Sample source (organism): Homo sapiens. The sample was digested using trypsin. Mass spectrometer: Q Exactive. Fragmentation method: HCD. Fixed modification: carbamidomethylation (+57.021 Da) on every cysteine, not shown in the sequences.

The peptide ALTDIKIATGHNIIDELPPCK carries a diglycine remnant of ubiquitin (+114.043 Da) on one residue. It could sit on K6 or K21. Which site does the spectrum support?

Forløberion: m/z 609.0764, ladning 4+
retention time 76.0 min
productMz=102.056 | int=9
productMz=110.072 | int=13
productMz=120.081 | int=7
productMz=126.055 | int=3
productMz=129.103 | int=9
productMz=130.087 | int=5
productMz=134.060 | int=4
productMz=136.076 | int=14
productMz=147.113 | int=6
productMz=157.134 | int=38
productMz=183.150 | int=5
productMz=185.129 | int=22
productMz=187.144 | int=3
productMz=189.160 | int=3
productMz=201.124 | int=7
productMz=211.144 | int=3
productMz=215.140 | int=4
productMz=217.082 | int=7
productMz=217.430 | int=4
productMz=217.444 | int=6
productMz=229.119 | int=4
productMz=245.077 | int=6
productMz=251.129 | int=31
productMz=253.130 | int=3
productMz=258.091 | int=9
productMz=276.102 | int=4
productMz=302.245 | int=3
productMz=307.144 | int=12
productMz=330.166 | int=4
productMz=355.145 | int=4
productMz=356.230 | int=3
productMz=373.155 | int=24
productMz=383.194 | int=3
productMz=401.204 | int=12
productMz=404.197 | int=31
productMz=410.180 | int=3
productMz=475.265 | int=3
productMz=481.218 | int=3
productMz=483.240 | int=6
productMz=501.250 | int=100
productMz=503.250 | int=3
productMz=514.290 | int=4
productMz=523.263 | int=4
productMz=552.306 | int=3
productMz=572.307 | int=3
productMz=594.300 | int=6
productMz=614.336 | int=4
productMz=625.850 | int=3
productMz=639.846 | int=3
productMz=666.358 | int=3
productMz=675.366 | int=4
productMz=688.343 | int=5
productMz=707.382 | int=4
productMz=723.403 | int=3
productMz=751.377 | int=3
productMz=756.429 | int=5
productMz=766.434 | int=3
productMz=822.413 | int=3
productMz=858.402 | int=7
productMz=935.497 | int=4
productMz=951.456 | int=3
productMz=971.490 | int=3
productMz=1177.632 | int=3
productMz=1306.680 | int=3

The site turns out to be K6: ALTDIK[GG]IATGHNIIDELPPCK. Supporting ion data: y4^2 at 251.129, y3 at 404.197 and y4 at 501.250. Fit: K6, not K21.

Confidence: 99%
Interpreted peaks: 501.250: y4, 157.134: a2, 251.129: y4^2, 404.197: y3, 185.129: b2, 110.072: H immonium, 307.144: y2, 401.204: b4, 258.091: internal PC, 102.056: E immonium, 129.103: y1-H2O, 217.082: internal TD, 858.402: y7, 201.124: internal DI-CO, 245.077: internal DE, 147.113: y1, 483.240: y4-H2O, 688.343: y12-NH3^2, 183.150: internal LP-CO, 130.087: y1-NH3, 756.429: b6, 675.366: b12^2, 330.166: internal LTD, 614.336: y5, 215.140: internal LT, 514.290: b5, 355.145: internal PPC, 229.119: internal DI, 356.230: internal IK[GG], 666.358: b12-H2O^2, 383.194: b4-H2O, 211.144: internal LP, 572.307: internal TDIK[GG], 971.490: y8, 410.180: internal TGHN, 187.144: internal LT-CO